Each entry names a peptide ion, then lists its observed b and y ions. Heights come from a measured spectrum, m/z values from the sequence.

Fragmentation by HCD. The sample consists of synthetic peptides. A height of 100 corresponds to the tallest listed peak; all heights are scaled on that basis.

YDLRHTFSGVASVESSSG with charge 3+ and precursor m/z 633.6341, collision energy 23
	163.071, 60 "y2"
	250.103, 13 "y3"
	337.135, 10 "y4"
	393.698, 4 "b6++"
	466.178, 4 "y5"
	467.233, 4 "b7++"
	539.259, 11 "b9++"
	588.793, 20 "b10++"
	624.312, 45 "b11++"
	667.828, 61 "b12++"
	717.362, 46 "b13++"
	781.884, 100 "b14++"
	825.400, 40 "b15++"
	868.916, 16 "b16++"
	1247.617, 5 "b11"

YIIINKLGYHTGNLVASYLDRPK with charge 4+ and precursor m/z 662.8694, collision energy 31
	147.113, 14 "y1"
	200.637, 6 "y3++"
	244.166, 17 "y2"
	277.155, 100 "b2"
	314.692, 9 "y5++"
	390.239, 29 "b3"
	396.224, 21 "y6++"
	400.267, 20 "y3"
	439.740, 24 "y7++"
	475.259, 23 "y8++"
	496.605, 3 "b13+++"
	503.323, 4 "b4"
	515.294, 68 "y4"
	524.283, 4 "y14+++"
	524.793, 3 "y9++"
	534.300, 5 "b14+++"
	567.323, 2 "b15+++"
	578.637, 3 "y15+++"
	608.348, 4 "b10++"
	628.378, 54 "y5"
	658.872, 8 "b11++"
	666.867, 5 "y12++"
	674.367, 3 "b18+++"
	716.052, 15 "y19+++"
	717.391, 10 "y13++"
	744.404, 41 "b13++"
	753.746, 24 "y20+++"
	785.920, 10 "y14++"
	791.441, 88 "y6"
	800.946, 46 "b14++"
	802.437, 6 "b21+++"
	829.136, 4 "y22+++"
	850.480, 13 "b15++"
	867.452, 9 "y15++"
	878.473, 54 "y7"
	885.999, 8 "b16++"
	895.963, 18 "y16++"
	929.515, 6 "b17++"
	949.510, 62 "y8"
	952.505, 14 "y17++"
	1016.552, 6 "y18++"
	1048.579, 10 "y9"
	1073.574, 11 "y19++"

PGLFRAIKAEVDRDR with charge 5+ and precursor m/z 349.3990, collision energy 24
	155.081, 7 "b2"
	175.119, 13 "y1"
	223.627, 20 "y3++"
	268.166, 3 "b3"
	281.141, 5 "y4++"
	286.171, 6 "b5++"
	287.479, 7 "y7+++"
	290.146, 3 "y2"
	295.189, 1 "b8+++"
	318.868, 9 "b9+++"
	321.690, 10 "b6++"
	330.177, 6 "y8+++"
	330.675, 46 "y5++"
	361.882, 2 "b10+++"
	367.872, 2 "y9+++"
	378.232, 12 "b7++"
	391.551, 4 "y10+++"
	395.196, 56 "y6++"
	430.715, 99 "y7++"
	433.247, 2 "b12+++"
	442.279, 8 "b8++"
	443.585, 6 "y11+++"
	477.798, 1 "b9++"
	492.607, 100 "y12+++"
	494.762, 32 "y8++"
	530.302, 3 "y13+++"
	551.304, 2 "y9++"
	586.823, 3 "y10++"
	642.372, 6 "b6"
	755.456, 4 "b7"

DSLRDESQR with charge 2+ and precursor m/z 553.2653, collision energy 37
	175.119, 77 "y1"
	203.066, 9 "b2"
	390.210, 25 "y3"
	495.752, 100 "y8++"
	519.252, 32 "y4"
	587.278, 32 "b5"
	634.279, 51 "y5"
	716.321, 32 "b6"
	803.353, 22 "b7"